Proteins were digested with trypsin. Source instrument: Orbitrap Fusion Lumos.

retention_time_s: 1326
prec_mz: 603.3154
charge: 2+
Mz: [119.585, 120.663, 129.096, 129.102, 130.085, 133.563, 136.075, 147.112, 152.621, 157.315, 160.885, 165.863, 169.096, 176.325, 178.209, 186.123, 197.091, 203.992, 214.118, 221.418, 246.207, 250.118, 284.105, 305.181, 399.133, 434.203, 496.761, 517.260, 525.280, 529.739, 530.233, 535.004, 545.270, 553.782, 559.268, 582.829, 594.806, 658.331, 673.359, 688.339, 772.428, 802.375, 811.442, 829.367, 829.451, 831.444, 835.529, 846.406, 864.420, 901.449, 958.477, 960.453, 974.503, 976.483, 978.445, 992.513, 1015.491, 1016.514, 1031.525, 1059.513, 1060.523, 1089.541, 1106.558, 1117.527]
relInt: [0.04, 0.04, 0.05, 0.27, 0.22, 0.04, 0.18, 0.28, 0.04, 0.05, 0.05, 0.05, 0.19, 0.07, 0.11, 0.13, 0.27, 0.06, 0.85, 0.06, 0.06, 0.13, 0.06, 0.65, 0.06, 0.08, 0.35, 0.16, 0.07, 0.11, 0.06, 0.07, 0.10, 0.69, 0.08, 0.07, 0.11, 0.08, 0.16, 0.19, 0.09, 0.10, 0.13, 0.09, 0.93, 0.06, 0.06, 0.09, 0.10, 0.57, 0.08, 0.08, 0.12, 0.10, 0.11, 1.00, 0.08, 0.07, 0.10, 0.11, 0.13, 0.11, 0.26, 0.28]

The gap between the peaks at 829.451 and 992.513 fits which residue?
The peaks are 163.062 apart, matching tyrosine (Y) with residue mass 163.063.

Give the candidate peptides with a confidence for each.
{"VNYGVRPDGTK": 0.99}

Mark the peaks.
- 129.102: y1-18
- 130.085: y1-17
- 136.075: imm Y
- 147.112: y1
- 186.123: a2
- 197.091: b2-17
- 214.118: b2
- 305.181: y3
- 434.203: b4
- 496.761: y9^2+
- 517.260: y5
- 545.270: y10-17^2+
- 553.782: y10^2+
- 594.806: parent-17^2+
- 673.359: y6
- 772.428: y7
- 811.442: y8-18
- 829.451: y8
- 901.449: b8
- 958.477: b9
- 974.503: y9-18
- 992.513: y9
- 1031.525: a10
- 1059.513: b10
- 1060.523: b10 iso1
- 1106.558: y10

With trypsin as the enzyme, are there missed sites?
None.

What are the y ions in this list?
y1, y3, y5, y6, y7, y8, y9 and y10.

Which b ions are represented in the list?
b2, b4, b8, b9 and b10.